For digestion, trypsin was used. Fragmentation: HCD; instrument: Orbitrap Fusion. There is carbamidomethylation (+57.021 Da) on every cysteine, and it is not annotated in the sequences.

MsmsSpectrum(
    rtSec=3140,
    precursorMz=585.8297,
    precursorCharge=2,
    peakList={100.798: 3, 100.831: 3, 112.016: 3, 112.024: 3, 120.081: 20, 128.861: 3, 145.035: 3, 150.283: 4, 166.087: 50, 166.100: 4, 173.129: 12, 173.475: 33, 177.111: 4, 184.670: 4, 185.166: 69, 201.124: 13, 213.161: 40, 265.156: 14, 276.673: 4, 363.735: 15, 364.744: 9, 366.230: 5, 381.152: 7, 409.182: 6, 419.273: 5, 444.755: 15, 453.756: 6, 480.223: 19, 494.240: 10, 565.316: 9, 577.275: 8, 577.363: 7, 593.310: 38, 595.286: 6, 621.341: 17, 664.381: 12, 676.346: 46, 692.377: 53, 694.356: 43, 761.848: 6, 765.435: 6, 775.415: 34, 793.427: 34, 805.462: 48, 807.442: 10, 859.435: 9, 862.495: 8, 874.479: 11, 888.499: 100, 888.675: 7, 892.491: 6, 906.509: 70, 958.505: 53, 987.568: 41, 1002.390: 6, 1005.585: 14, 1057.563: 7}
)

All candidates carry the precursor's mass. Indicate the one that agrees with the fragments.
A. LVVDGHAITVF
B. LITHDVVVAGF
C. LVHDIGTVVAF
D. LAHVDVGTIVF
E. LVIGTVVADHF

A, namely LVVDGHAITVF.

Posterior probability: 0.99
Fragment assignments:
y1: 166.087
y2: 265.156
y8: 859.435
y9: 958.505
y10: 1057.563
b2: 213.161
b6: 621.341
b7: 692.377
b8: 805.462
b9: 906.509
b9^2: 453.756
b10: 1005.585
b9-H2O: 888.499
b9-H2O^2: 444.755
b10-H2O: 987.568
a2: 185.166
a7: 664.381
int TV-CO: 173.129
int TV: 201.124
int DGHA: 381.152
imm(F): 120.081